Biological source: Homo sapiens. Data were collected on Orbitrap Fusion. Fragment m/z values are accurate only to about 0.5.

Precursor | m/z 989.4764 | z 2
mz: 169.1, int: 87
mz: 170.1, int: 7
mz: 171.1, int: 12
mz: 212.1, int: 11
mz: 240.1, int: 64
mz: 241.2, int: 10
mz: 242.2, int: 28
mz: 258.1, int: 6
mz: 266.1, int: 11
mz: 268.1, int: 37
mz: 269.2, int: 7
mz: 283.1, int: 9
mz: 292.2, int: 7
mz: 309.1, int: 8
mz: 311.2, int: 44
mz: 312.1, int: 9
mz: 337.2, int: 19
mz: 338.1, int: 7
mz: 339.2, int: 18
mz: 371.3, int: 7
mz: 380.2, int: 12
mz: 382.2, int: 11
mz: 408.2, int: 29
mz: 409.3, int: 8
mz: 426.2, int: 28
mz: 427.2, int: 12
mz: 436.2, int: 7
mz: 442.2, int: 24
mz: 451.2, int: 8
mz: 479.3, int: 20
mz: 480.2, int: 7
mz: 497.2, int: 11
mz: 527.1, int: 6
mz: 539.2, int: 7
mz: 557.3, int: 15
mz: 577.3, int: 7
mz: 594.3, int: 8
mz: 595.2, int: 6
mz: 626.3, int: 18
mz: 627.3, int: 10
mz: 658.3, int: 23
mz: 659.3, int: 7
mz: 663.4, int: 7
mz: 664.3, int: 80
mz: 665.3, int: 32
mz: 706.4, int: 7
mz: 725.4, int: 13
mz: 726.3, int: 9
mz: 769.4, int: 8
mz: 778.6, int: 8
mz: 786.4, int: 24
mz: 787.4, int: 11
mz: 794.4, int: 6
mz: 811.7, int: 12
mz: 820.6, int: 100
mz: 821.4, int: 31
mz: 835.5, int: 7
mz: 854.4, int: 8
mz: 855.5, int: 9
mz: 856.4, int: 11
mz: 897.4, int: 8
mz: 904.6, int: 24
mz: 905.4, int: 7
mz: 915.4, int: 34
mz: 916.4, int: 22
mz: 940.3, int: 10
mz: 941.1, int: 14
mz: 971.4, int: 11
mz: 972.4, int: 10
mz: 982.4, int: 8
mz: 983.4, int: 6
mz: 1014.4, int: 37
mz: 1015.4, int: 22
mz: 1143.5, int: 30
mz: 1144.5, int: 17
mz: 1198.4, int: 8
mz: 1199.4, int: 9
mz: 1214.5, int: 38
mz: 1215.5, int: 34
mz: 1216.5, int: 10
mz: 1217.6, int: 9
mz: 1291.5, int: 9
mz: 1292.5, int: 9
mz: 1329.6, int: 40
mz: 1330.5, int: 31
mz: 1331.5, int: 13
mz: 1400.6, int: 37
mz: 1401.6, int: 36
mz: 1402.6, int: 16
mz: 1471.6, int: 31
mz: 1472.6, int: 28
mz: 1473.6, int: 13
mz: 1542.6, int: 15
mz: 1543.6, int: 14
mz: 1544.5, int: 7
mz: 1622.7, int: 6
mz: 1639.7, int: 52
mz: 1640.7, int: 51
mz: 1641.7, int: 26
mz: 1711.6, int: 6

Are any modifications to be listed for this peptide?
Yes. Reportable: a heavy SILAC label on K20.

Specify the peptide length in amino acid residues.
20 residues in total.

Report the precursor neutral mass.
With 1.00728 as the proton mass, (m/z − 1.00728) × 2 = 1976.938 Da.

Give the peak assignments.
242.2 = y2 +SK(+8), 371.3 = y3 +E, 442.2 = y4 +A, 557.3 = y5 +D, 658.3 = y6 +T, 786.4 = y7 +Q, 915.4 = y8 +E, 1014.4 = y9 +V, 1143.5 = y10 +E, 1214.5 = y11 +A, 1329.6 = y12 +D, 1400.6 = y13 +A, 1471.6 = y14 +A, 1542.6 = y15 +A, 1639.7 = y16 +P, 820.6 = y16^2, 904.6 = y18^2 +PA, 171.1 = b2 +VA, 268.1 = b3 +P, 339.2 = b4 +A, 436.2 = b5 +P, 835.5 = b10, 539.2 = y5-H2O, 769.4 = y7-NH3, 897.4 = y8-H2O, 1622.7 = y16-NH3, 240.1 = a3, 311.2 = a4, 408.2 = a5, 479.3 = a6, 659.3 = y6 13C, 787.4 = y7 13C, 916.4 = y8 13C, 1015.4 = y9 13C, 1144.5 = y10 13C, 1215.5 = y11 13C, 1330.5 = y12 13C, 1401.6 = y13 13C, 1472.6 = y14 13C, 1543.6 = y15 13C, 1640.7 = y16 13C

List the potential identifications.
* VAPAPAAADAEVEQTDAESK(+8) [99%]

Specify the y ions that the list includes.
y2, y3, y4, y5, y6, y7, y8, y9, y10, y11, y12, y13, y14, y15, y16 and y18.

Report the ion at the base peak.
The ion y16^2 accounts for m/z 820.6: the last 16 residues (PAAADAEVEQTDAESK), charge 2+.